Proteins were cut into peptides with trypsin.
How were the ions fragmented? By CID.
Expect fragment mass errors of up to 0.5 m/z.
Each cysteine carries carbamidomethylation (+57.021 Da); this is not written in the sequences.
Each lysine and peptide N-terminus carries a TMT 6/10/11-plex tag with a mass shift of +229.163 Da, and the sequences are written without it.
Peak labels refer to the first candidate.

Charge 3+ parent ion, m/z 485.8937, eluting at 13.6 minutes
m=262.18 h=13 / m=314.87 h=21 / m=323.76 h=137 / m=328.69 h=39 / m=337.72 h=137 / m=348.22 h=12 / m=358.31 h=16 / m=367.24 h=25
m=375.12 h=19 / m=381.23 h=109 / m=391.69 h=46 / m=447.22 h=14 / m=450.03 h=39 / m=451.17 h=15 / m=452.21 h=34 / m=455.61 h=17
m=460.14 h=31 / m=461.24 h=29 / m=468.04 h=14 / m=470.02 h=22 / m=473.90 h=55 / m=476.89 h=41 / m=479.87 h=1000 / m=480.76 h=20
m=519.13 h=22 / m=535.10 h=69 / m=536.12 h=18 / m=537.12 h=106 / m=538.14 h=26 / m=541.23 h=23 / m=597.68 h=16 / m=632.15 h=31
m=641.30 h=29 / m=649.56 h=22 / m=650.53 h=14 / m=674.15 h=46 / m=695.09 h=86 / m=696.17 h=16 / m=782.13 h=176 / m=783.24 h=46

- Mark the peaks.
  {"535.10": "y4", "695.09": "y5", "782.13": "y6", "391.69": "y6(2+)", "460.14": "y7(2+)", "450.03": "b2", "537.12": "b3", "674.15": "b4", "337.72": "b4(2+)", "381.23": "b5(2+)", "541.23": "b7(2+)", "641.30": "b9(2+)", "519.13": "b3-H2O", "632.15": "b9-H2O(2+)", "479.87": "precursor-H2O(3+)", "451.17": "b2 13C", "536.12": "y4 13C", "538.14": "b3 13C", "696.17": "y5 13C", "783.24": "y6 13C"}

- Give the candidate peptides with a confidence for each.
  {"GYSHSCCLSR": "very strong, 99%"}

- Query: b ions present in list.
  b2, b3, b4, b5, b7 and b9.

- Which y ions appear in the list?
  y4, y5, y6 and y7.